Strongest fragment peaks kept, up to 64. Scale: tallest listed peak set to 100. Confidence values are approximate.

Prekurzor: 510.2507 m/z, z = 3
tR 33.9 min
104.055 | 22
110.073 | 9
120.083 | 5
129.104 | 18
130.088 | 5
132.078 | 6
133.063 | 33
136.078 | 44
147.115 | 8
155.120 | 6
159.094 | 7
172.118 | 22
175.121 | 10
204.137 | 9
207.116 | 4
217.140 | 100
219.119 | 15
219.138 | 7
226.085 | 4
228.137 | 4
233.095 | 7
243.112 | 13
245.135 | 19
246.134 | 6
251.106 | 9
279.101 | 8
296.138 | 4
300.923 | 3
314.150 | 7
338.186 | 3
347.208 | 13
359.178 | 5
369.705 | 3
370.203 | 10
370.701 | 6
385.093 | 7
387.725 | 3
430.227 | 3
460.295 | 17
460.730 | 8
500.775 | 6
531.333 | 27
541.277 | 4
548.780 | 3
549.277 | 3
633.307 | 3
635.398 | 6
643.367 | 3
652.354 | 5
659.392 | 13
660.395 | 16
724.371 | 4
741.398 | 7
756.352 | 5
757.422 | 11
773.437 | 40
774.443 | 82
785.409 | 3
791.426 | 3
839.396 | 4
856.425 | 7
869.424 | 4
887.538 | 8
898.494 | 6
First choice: M[Oxidation]VWAEDQQHAIGK (90%)
Chemical formula: C66H101N19O21S
Calculated monoisotopic mass: 1527.7140 Da
Error: +10.6 ppm
Matched intensity: 11%
Bonds covered: 3 of 12
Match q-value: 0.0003
Stretches of unproven order: M1-W3, A4-I11
Marked peaks:
147.115 → y1+
204.137 → y2+
548.780 → y10++
130.088 → y1-NH3+
633.307 → y11-NH3++
219.119 → a2+
104.055 → imm(M)
110.073 → imm(H)
159.094 → imm(W)
549.277 → y10++ iso1

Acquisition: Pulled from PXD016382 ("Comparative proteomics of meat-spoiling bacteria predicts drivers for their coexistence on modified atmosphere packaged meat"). The sample: material: bacterial cells; medium: meat simulation medium; time: exponential growth phase. Enzyme: trypsin. MS2 spectra: HCD, acquired on Q Exactive HF-X.